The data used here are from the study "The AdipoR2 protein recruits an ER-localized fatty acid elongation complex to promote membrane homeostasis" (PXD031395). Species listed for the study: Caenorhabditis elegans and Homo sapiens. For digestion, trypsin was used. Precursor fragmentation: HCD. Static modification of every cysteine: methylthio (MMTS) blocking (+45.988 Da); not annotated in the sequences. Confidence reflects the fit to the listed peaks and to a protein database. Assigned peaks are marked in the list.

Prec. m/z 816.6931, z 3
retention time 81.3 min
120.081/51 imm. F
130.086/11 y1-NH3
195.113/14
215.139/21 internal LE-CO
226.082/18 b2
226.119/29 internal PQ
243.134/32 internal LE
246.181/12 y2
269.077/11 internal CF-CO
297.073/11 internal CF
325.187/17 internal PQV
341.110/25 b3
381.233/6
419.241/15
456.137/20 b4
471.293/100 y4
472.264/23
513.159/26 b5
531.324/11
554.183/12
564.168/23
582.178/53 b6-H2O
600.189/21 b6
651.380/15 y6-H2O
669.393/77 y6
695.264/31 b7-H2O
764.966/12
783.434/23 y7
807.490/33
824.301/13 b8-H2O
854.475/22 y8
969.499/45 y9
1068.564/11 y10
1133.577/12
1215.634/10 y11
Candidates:
* (-17.03)-QNDDGSLELECFVDANPTPQVK [firm, 99%]
Modified residues: cyclisation to pyroglutamate on the N-terminus | Chemical formula: C103H158N26O39S2 | Calculated monoisotopic mass: 2447.0621 Da | Mass error: -1.9 ppm | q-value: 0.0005 | From protein: Disorganized muscle protein 1 (dim-1, Q18066) | Location: 333-354 | Protein's organism: Caenorhabditis elegans | Measured neutral mass: 2447.057 Da